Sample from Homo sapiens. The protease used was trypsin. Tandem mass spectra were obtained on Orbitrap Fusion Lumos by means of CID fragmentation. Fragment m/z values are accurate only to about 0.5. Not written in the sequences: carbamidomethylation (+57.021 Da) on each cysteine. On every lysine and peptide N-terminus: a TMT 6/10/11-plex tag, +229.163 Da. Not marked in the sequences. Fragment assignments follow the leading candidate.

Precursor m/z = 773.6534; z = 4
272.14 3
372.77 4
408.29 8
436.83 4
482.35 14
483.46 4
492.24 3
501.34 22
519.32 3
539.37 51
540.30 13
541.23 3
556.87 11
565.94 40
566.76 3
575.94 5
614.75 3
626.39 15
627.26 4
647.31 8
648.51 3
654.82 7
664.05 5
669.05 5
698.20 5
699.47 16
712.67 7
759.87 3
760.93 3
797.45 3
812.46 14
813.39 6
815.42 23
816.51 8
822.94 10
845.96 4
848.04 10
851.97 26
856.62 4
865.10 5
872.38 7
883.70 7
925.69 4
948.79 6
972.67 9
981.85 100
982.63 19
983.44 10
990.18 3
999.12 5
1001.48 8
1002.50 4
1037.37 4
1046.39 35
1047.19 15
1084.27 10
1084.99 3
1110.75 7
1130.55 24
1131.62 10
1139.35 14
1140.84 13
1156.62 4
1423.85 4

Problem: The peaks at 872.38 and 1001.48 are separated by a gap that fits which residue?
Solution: Observed 129.10, residue mass 129.04, matched to glutamate (E).

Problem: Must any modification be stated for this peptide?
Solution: The answer is no.

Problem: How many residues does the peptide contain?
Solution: 29 residues in total.

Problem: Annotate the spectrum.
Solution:
mz,ion
272.14,y2
482.35,y4
483.46,y4 isotope
501.34,b9^2+
539.37,y5
540.30,y5 isotope
565.94,b10^2+
626.39,y6
627.26,y6 isotope
647.31,b5
648.51,b5 isotope
699.47,b13^2+
797.45,b7-H2O
812.46,y7
813.39,y7 isotope
815.42,b7
816.51,b7 isotope
848.04,y16^2+
856.62,b16^2+
872.38,b8
883.70,y17^2+
925.69,y8
972.67,y19-H2O^2+
981.85,y19^2+
990.18,b19-H2O^2+
999.12,b19^2+
1001.48,b9
1002.50,b9 isotope
1046.39,y20^2+
1084.27,b21^2+
1110.75,y21^2+
1130.55,b10
1131.62,b10 isotope
1139.35,y22^2+
1140.84,b22^2+

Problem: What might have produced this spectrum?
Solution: ASSDGPAGEEPVAGQEALTLGLWSGPLPR
Confidence: almost certain

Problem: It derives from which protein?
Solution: Ribonucleases P/MRP protein subunit POP1 (POP1, Q99575), residues 926 to 954.

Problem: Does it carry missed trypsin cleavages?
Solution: None.